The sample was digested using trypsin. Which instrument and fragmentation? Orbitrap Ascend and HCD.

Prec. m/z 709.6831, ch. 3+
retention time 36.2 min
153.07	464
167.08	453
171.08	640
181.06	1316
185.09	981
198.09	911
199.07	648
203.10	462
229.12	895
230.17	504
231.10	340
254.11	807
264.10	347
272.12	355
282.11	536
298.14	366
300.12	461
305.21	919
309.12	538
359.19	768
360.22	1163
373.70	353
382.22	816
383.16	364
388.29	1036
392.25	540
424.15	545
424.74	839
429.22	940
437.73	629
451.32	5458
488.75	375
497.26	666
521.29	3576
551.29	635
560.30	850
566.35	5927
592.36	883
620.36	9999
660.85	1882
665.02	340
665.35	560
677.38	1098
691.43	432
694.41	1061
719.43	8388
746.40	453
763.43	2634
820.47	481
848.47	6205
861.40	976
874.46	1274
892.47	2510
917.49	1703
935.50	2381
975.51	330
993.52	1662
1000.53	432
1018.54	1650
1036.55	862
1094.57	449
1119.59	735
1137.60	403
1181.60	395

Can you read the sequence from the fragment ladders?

The precursor ion at m/z 709.6831 carries charge 3+, so its neutral mass is 2126.027 Da.

y series, reading in from the C-terminus, initial value water plus a proton (19.018):
y1 451.32: +432.30 = K(+304.21)
y2 566.35: +115.03 = D
y3 694.41: +128.06 = Q
y4 861.40: +166.99 = S(+79.97)
What is left from the last y ion to MH+: 1265.63 = a gap of unknown composition

From a start of one proton (1.007), the b ions read from the N-terminal end:
b1 392.25: +391.24 = S with the terminal +304.21
b2 521.29: +129.04 = E
b3 620.36: +99.07 = V
b4 719.43: +99.07 = V
b5 848.47: +129.04 = E
b6 935.50: +87.03 = S
b7 1036.55: +101.05 = T
b8 1137.60: +101.05 = T

From b 1137.60, y 861.40 and the neutral mass: 129.04 = E

The peptide comes out as [+304.2071]-SEVVESTTES[+79.9663]QDK[+304.2071], calculated mass 2126.028 Da.

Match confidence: 99%
Ion assignments: b3 620.36; b4 719.43; b5 848.47; y2 566.35; y1 451.32; b2 521.29; y4-H3PO4 763.43; y5-H3PO4 892.47; b6 935.50; b6-H2O 917.49; y6-H3PO4 993.52; b7-H2O 1018.54; y3-NH3 677.38; y3 694.41; TT-H2O internal 185.09; y4 861.40; intact tag 305.21; EV internal 229.12; a3 592.36; b7 1036.55; y4-H3PO4²⁺ 382.22; b8-H2O 1119.59; y6-H3PO4²⁺ 497.26; b1 392.25; a5 820.47; TT internal 203.10; y7-H3PO4 1094.57; a4 691.43; b8 1137.60; y8-H3PO4 1181.60; TE internal 231.10